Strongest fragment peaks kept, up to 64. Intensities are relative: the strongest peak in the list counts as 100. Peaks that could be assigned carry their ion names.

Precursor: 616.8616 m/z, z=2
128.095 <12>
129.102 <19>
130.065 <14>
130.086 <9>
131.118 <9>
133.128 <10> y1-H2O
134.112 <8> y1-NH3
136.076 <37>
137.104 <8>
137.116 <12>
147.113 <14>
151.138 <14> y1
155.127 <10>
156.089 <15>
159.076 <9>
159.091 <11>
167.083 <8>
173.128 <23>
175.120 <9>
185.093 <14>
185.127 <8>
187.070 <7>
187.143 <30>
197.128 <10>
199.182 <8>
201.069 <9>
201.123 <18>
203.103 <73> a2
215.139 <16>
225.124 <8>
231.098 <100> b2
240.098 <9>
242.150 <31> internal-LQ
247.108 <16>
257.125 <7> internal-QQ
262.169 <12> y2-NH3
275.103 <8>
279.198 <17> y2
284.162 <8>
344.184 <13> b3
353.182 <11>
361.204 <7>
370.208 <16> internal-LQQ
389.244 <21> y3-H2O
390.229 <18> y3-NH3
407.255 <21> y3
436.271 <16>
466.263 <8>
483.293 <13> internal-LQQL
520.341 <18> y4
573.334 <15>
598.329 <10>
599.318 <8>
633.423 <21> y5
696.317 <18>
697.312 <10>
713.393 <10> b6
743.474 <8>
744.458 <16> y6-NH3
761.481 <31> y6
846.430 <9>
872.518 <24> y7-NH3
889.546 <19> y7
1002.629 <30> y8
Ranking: {"TELQQLIQQK(+4)": "almost certain, 99%"}
PTMs: a SILAC label on K10
Molecular formula: C53H89[2H]4N15O18
Bonds covered: 8 of 9
Taxon: Homo sapiens
Neutral mass: 1231.709 Da

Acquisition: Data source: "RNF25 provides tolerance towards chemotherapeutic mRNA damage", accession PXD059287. The sample is from Homo sapiens. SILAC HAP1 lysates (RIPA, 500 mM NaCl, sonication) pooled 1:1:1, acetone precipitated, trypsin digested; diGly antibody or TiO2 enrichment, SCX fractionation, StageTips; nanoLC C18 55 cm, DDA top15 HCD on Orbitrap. The sample: strain: HAP1; material: cells; dose: 5 µM; time: 4 hours; extract: diGly (ubiquitin remnant) peptide enrichment. The proteins were cleaved with trypsin. MS2 spectra: HCD, acquired on Q Exactive Plus.